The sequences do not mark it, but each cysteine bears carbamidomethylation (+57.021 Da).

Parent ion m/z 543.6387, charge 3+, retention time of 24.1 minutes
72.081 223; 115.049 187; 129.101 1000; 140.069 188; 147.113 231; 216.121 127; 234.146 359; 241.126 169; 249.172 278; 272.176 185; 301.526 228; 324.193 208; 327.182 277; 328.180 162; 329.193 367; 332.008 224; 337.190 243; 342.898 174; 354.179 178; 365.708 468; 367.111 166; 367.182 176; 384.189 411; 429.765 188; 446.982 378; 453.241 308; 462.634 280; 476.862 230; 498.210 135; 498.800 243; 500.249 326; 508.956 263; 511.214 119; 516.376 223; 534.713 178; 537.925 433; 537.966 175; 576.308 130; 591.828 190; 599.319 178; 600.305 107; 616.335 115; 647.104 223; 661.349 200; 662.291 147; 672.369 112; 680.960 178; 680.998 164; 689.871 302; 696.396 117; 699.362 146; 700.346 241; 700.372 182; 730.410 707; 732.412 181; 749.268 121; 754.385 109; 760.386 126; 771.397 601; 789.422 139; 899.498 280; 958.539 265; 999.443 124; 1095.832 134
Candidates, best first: {"REDVVTAKPGQTISK": 0.99}
Formula: C69H121N21O24
Explained intensity: 38%
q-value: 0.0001
Protein: Inosine-5'-monophosphate dehydrogenase (guaB, I3R435)
Location: 108-122
Neutral mass: 1627.894 Da
Order not shown by the fragments: R1-E2, D3-V4, P9-I13
Assignments:
mz,ion
72.08,immonium V
129.10,y1-H2O
147.11,y1
234.15,y2
365.71,y7++
384.19,internal-PGQT
500.25,b4
537.97,precursor-NH3+++
599.32,b5
616.34,y6-NH3
672.37,y13++
689.87,b13-NH3++
700.37,b6
730.41,y7
754.39,b7-NH3
771.40,b7
899.50,b8

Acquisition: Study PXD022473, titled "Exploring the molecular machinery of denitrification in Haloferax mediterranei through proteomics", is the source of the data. Sample source (organism): Haloferax mediterranei ATCC 33500. Sample details: strain: R-4 (ATCC 33500); material: membrane fraction (detergent micelles); genotype: wild type; treatment: anaerobic with 50 mM nitrate (denitrifying); time: 6 days anaerobic incubation; medium: 20% salt water with 0.5% yeast extract; extract: Triton X-100 solubilised membrane proteins; method: reversed-phase peptide LC, positive ESI QTOF, Auto MS/MS. Enzymatic digestion was performed using trypsin. Fragmentation = CID.